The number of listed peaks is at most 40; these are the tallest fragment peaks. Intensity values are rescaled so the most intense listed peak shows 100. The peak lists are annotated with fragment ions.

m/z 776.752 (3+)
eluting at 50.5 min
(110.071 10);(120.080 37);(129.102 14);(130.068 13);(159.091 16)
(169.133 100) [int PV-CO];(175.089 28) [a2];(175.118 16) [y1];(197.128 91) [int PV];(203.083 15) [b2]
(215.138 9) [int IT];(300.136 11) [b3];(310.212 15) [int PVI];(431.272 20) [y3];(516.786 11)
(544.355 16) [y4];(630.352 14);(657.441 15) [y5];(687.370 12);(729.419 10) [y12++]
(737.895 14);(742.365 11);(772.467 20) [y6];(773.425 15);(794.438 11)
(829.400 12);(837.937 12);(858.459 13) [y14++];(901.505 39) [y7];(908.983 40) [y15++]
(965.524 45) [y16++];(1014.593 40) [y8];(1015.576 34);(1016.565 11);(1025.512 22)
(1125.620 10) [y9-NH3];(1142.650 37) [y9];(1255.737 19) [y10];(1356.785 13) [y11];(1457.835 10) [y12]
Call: MAPVITEETTLQLEDIIKQR
Assignment confidence: 0.99
Next best: none found
Elemental formula: C101H174N26O34S
Monoisotopic mass: 2327.2406 Da
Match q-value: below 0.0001
Protein match: U3 small nucleolar ribonucleoprotein protein MPP10 (MPHOSPH10, O00566)
Protein positions: 413-432
Order not fixed by the main ion series: M1-A2, K18-Q19

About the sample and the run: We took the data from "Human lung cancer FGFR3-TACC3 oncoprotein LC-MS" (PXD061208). In terms of species, the sample is from Homo sapiens. Sample conditions: strain: A549; material: cell lysate immunoprecipitate; genotype: FGFR3 overexpression; extract: anti-FLAG immunoprecipitation. Cleavage enzyme: trypsin. These are HCD spectra acquired on Orbitrap Exploris 480.